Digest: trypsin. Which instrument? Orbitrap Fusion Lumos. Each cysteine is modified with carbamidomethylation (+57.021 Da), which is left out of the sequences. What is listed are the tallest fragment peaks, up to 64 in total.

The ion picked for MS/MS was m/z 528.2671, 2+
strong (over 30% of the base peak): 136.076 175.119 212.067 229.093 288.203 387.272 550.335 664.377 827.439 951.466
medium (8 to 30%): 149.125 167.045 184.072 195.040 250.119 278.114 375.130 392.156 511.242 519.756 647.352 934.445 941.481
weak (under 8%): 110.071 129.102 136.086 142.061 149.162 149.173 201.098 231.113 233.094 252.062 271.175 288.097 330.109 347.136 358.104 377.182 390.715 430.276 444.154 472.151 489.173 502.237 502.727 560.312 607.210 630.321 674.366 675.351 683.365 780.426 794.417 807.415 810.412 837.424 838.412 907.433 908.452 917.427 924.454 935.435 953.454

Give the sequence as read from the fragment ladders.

In neutral form, the 2+ precursor at m/z 528.2671 has a mass of 1054.520 Da.

y ladder, starting at 19.018 for water plus a proton, read from the C-terminus:
y1 175.119: +156.101 = R
y2 288.203: +113.084 = L/I
y3 387.272: +99.069 = V
y4 550.335: +163.063 = Y
y5 664.377: +114.042 = N
y6 827.439: +163.062 = Y
y7 941.481: +114.042 = N
Mass difference, last y ion to MH+: 114.05 = N

b ions in order from the N-terminus, measured from a proton (1.007):
b2 229.093: +228.086 = a gap, perhaps M + P, or N + N
b3 392.156: +163.063 = Y

The match is the peptide NNYNYVIR. Its calculated mass is 1054.520 Da. The ladders do not distinguish L from I.

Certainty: 99%
Ion assignments: 175.119 y1 +R, 288.203 y2 +I, 387.272 y3 +V, 550.335 y4 +Y, 664.377 y5 +N, 827.439 y6 +Y, 941.481 y7 +N, 229.093 b2 +NN, 392.156 b3 +Y, 271.175 y2-NH3, 647.352 y5-NH3, 810.412 y6-NH3, 924.454 y7-NH3, 212.067 b2-NH3, 375.130 b3-NH3, 489.173 b4-NH3, 201.098 a2, 519.756 p-NH3^2+, 250.119 int(NY-CO), 278.114 int(NY), 377.182 int(NYV), 136.076 immonium Y